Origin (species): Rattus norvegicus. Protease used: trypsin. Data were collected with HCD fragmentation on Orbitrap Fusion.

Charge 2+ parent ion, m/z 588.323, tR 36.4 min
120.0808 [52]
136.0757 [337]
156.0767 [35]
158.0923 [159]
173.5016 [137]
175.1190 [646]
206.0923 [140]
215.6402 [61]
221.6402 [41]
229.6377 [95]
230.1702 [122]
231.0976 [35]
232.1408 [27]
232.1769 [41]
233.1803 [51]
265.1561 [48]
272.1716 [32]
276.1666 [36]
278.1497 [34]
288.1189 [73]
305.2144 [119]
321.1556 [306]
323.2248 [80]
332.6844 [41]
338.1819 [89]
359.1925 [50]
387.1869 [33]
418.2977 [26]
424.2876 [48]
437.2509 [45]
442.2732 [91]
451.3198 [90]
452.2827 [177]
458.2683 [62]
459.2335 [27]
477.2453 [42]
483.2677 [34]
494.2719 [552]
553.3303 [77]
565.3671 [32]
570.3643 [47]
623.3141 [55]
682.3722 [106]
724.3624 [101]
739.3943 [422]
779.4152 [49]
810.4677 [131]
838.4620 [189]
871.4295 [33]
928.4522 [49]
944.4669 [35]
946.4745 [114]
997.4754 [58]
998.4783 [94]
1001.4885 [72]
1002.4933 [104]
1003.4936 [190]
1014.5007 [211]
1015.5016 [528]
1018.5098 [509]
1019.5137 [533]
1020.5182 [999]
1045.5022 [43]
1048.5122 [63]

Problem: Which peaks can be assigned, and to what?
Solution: imm(F) (120.08), imm(Y) (136.08), y1-17 (158.09), y1 (175.12), int(TEG) (288.12), intact tag (305.21), y2-17 (321.16), y2 (338.18), int(TEGV) (387.19), a1 (424.29), y3 (437.25), b1 (452.28), y4-17 (477.25), y4 (494.27), b2 (553.33), y5 (623.31), b3 (682.37), y6 (724.36), b4 (739.39), a5 (810.47), b5 (838.46)

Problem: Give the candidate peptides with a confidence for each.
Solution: {"[TMTpro]-FTEGVYR": "very strong"}

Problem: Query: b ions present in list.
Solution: b1, b2, b3, b4 and b5.